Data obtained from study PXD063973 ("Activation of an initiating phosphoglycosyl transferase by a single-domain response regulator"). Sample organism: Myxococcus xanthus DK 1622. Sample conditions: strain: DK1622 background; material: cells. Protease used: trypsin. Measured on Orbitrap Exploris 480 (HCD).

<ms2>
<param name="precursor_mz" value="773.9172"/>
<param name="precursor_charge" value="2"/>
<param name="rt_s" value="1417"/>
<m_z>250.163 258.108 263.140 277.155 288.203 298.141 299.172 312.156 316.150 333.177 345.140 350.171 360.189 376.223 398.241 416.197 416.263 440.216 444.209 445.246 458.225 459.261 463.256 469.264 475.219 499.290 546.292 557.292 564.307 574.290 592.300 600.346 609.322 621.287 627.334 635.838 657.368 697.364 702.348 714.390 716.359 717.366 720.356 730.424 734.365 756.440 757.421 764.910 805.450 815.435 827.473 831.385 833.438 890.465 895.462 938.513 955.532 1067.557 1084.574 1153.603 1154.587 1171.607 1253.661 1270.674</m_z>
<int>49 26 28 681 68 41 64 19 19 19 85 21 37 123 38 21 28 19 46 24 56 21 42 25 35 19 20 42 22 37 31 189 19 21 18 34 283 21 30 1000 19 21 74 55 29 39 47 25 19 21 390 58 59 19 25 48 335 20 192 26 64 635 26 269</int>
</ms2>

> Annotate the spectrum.
288.20 [y2 +LR] | 416.26 [y3 +Q] | 600.35 [y5 +PS] | 657.37 [y6 +G] | 714.39 [y7 +G] | 827.47 [y8 +L] | 955.53 [y9 +Q] | 1084.57 [y10 +E] | 1171.61 [y11 +S] | 1270.67 [y12 +V] | 635.84 [y12++] | 717.37 [y13++ +Y] | 277.16 [b2 +LY] | 376.22 [b3 +V] | 463.26 [b4 +S] | 592.30 [b5 +E] | 720.36 [b6 +Q] | 833.44 [b7 +L] | 890.47 [b8 +G] | 697.36 [y7-NH3] | 938.51 [y9-NH3] | 469.26 [y9-H2O++] | 1067.56 [y10-NH3] | 1153.60 [y11-H2O] | 1154.59 [y11-NH3] | 627.33 [y12-NH3++] | 445.25 [b4-H2O] | 574.29 [b5-H2O] | 702.35 [b6-H2O] | 815.44 [b7-H2O] | 805.45 [a7] | 764.91 [prec-H2O++] | 258.11 [int. EQ] | 263.14 [int. YV] | 298.14 [int. VSE-H2O] | 299.17 [int. QLG] | 316.15 [int. VSE] | 345.14 [int. SEQ] | 350.17 [int. YVS] | 444.21 [int. VSEQ] | 458.23 [int. SEQL]

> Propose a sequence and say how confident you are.
LYVSEQLGGPSQLR
ID confidence: 0.99
Could also be: none